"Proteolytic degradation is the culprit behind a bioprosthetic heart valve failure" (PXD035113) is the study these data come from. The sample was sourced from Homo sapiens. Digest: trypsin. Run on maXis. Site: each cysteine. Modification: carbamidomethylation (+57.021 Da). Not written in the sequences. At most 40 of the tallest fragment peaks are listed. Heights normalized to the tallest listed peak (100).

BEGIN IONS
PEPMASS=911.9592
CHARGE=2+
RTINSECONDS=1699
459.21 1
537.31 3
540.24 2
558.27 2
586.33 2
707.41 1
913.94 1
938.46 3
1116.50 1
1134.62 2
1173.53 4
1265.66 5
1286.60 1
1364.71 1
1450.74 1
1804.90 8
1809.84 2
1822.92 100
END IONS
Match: HTGYVMAQIDGLYVGAK
Posterior probability: 90%
Elemental formula: C82H127N21O24S; Mass error: -2.5 ppm; Share of listed intensity explained: 86%; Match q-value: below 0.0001; Species: Homo sapiens; Observed mass: 1821.904 Da
Fragment assignments:
537.31 y5
558.27 b5
707.41 y7
1116.50 b10
1134.62 y11
1173.53 b11
1265.66 y12
1286.60 b12
1364.71 y13
1822.92 parent